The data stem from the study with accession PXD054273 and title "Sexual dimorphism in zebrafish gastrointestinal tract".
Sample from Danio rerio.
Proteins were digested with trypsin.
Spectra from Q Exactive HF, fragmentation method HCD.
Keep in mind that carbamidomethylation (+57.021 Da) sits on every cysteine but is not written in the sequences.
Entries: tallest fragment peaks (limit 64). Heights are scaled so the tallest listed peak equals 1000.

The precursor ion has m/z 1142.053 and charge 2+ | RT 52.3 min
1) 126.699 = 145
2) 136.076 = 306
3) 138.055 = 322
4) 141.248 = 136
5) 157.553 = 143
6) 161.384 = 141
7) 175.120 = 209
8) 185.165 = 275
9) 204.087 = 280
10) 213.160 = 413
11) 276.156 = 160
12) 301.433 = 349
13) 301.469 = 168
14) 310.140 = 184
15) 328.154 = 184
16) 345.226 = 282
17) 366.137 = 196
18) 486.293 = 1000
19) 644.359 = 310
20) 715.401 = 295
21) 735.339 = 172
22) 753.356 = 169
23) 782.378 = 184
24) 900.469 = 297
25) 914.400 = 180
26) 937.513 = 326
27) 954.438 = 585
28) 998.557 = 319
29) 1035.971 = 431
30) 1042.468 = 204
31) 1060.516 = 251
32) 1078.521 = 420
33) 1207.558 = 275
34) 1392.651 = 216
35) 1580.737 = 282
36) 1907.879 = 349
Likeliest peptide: VIYPTESTGQFCGQAGTPLEK 99%
PTMs: only the fixed ones | Elemental formula: C100H155N25O34S | Theoretical neutral mass: 2282.0889 Da | Share of listed intensity explained: 54% | Bonds covered: 11 of 20 | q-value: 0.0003 | Protein's organism: Danio rerio | Measured neutral mass: 2282.091 Da
Labelled peaks: 136.076 (Imm-Y), 185.165 (a2), 213.160 (b2), 276.156 (y2), 486.293 (y4), 644.359 (y6), 715.401 (y7), 900.469 (y9), 954.438 (y18²⁺), 1035.971 (y19²⁺), 1060.516 (y10), 1207.558 (y11), 1392.651 (y13), 1580.737 (y15), 1907.879 (y18)